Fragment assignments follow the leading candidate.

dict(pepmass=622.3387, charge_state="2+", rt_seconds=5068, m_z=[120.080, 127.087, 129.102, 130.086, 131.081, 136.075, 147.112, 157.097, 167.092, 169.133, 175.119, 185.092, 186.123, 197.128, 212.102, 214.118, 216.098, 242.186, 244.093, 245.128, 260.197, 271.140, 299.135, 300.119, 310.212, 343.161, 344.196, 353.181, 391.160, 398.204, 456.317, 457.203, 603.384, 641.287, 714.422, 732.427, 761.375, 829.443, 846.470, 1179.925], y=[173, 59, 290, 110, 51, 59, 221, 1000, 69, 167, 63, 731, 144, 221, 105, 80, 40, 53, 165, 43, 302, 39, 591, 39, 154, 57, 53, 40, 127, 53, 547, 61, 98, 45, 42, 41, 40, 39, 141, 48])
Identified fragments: 147.11 -> y_1, 260.20 -> y_2, 456.32 -> y_4, 603.38 -> y_5, 732.43 -> y_6, 846.47 -> y_7, 185.09 -> b_2, 299.14 -> b_3, 398.20 -> b_4, 641.29 -> b_6, 129.10 -> y_1-H2O, 130.09 -> y_1-NH3, 242.19 -> y_2-H2O, 714.42 -> y_6-H2O, 829.44 -> y_7-NH3, 157.10 -> a_2, 271.14 -> a_3, 169.13 -> internal PV-CO, 186.12 -> internal NV-CO, 197.13 -> internal PV, 214.12 -> internal NV, 216.10 -> internal NE-CO, 244.09 -> internal NE, 245.13 -> internal FP, 310.21 -> internal PVL, 343.16 -> internal VNE, 344.20 -> internal FPV, 391.16 -> internal NEF, 457.20 -> internal NVNE, 120.08 -> imm. F
Sequences that fit:
1) (+26.02)-SANVNEFPVLK: fairly high, 90%
Mods: an acetaldehyde adduct on the N-terminus; Calculated mass: 1242.6608 Da; Matched intensity: 91%; Bond coverage: 8 of 10; Protein match: Exportin-2 (CSE1L, P55060); Residues: 471-481

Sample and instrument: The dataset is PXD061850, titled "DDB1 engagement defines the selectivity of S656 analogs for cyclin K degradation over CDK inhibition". The sample was prepared from Homo sapiens. The protein sample was treated with trypsin for digestion. The mass spectrometer used was Q Exactive HF, with HCD as the fragmentation method.